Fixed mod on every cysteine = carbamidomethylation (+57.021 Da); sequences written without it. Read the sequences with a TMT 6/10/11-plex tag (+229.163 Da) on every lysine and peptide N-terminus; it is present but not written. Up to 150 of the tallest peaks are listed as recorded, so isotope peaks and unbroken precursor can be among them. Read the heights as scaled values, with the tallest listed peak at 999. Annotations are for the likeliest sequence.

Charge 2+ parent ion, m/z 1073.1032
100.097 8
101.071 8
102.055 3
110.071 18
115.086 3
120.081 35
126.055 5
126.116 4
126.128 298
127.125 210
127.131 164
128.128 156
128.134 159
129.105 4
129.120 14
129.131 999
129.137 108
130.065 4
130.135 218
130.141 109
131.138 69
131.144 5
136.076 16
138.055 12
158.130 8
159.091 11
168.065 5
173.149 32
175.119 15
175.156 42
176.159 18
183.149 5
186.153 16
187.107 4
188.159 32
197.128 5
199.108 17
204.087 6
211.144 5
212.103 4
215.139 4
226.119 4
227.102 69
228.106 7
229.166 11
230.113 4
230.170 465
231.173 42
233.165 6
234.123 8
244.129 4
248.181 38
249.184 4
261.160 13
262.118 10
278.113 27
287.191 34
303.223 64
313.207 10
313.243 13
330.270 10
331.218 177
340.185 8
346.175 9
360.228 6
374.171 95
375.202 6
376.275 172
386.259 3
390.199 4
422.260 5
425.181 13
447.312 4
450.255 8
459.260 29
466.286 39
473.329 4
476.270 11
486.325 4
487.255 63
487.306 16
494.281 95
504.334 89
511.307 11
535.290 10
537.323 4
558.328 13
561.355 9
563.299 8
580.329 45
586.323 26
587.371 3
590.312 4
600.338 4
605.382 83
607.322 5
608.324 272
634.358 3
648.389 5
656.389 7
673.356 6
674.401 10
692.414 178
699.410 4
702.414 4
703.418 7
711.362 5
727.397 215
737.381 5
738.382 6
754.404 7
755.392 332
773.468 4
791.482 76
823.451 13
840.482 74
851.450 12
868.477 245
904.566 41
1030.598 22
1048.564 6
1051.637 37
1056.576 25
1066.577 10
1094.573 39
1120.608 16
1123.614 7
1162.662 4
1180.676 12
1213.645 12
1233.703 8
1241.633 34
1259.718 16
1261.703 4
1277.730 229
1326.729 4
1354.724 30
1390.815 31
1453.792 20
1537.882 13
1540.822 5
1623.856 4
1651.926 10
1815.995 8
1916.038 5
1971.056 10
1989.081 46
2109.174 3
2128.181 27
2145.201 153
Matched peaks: 376.275 y_1, 504.334 y_2, 605.382 y_3, 692.414 y_4, 791.482 y_5, 904.566 y_6, 1051.637 y_7, 1180.676 y_8, 1277.730 y_9, 1390.815 y_10, 1537.882 y_11, 1651.926 y_12, 331.218 b_1, 494.281 b_2, 608.324 b_3, 755.392 b_4, 868.477 b_5, 1094.573 b_7, 1241.633 b_8, 1354.724 b_9, 1453.792 b_10, 1540.822 b_11, 486.325 y_2-18, 487.306 y_2-17, 587.371 y_3-18, 674.401 y_4-18, 773.468 y_5-18, 1162.662 y_8-18, 1259.718 y_9-18, 476.270 b_2-18, 590.312 b_3-18, 737.381 b_4-18, 851.450 b_5-17, 1623.856 b_12-18, 303.223 a_1, 466.286 a_2, 580.329 a_3, 727.397 a_4, 840.482 a_5, 1066.577 a_7, 1213.645 a_8, 1326.729 a_9, 2145.201 precursor, 183.149 int LP-28, 187.107 int VS, 199.108 int PE-28, 211.144 int LP, 212.103 int TQ-18, 227.102 int PE, 230.113 int TQ, 233.165 int FL-28, 234.123 int NF-28, 261.160 int FL, 262.118 int NF, 278.113 int YN, 340.185 int LPE, 360.228 int FLV, 374.171 int PEF, 375.202 int NFL, 390.199 int EFL, 425.181 int YNF, 487.255 int FLPE, 586.323 int PEFLV, 673.356 int PEFLVS, 101.071 immonium Q, 102.055 immonium E, 120.081 immonium F, 136.076 immonium Y, 230.170 tag ion, 126.116 tag reporter, 126.128 tag reporter, 127.125 tag reporter, 127.131 tag reporter, 128.128 tag reporter, 128.134 tag reporter, 129.131 tag reporter, 129.137 tag reporter, 130.135 tag reporter, 130.141 tag reporter, 131.138 tag reporter, 131.144 tag reporter, 228.106 int PE isotope, 231.173 tag ion isotope
Best candidate: TYNFLPEFLVSTQK
Conf.: very strong, 99%
Elemental formula: C96[13C]8H159N19[15N]2O27
Theoretical neutral mass: 2144.1923 Da
Error: -0.2 ppm
Intensity explained: 89%
Bond coverage: 13 of 13
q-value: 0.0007
From protein: Leukocyte elastase inhibitor (SERPINB1, P30740)
Residues: 97-110

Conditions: The sample material stems from Homo sapiens. Sample details: material: esophageal biopsy; multiplexed: Barrett's esophagus, paired adjacent normal and non-Barrett's control biopsies. The enzyme used for digestion was trypsin. Instrument used: Q Exactive HF-X. Fragments with a clear isotope pattern were recalculated as singly charged ions.